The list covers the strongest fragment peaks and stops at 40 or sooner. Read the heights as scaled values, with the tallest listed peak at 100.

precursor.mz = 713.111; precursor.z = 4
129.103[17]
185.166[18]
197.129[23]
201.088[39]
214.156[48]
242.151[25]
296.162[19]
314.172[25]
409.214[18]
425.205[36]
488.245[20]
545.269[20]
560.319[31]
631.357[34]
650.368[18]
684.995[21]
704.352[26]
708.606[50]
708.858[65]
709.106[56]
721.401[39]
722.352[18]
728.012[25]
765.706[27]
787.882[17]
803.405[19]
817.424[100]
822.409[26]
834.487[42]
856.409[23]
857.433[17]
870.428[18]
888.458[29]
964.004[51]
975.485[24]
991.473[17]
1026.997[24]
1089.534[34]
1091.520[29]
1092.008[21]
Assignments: internal-AE at 201.088 | a2 at 214.156 | b2 at 242.151 | b3-NH3 at 296.162 | internal-LAE at 314.172 | y8++ at 409.214 | b4-NH3 at 425.205 | y10++ at 488.245 | y11++ at 545.269 | y5 at 560.319 | y6 at 631.357 | y21+++ at 684.995 | prec-H2O++++ at 708.606 | prec-NH3++++ at 708.858 | prec-NH3++++ 13C at 709.106 | y22+++ at 728.012 | y23+++ at 765.706 | y16++ at 787.882 | y24+++ at 803.405 | y8 at 817.424 | b16-H2O++ at 822.409 | y17++ at 856.409 | y9 at 888.458 | y10 at 975.485 | y20++ at 991.473 | y21++ at 1026.997 | y11 at 1089.534 | y22++ at 1091.520
Call: QLAELLEAAAQHADEAVNSAGEAGEKAR, high
Elemental formula: C118H193N37O45 | Monoisotopic mass: 2848.3951 Da | Matched intensity: 75% | Taxon: Nitratidesulfovibrio vulgaris | Measured neutral mass: 2848.415 Da

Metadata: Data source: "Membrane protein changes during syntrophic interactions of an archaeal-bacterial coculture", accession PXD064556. Species listed for the study: Nitratidesulfovibrio vulgaris str. Hildenborough and Methanococcus maripaludis S2. Sample details: material: whole cells; medium: CCMA medium, anaerobic, 37 °C; time: stationary phase. The proteins had been digested by trypsin. These are HCD spectra acquired on Orbitrap Exploris 480.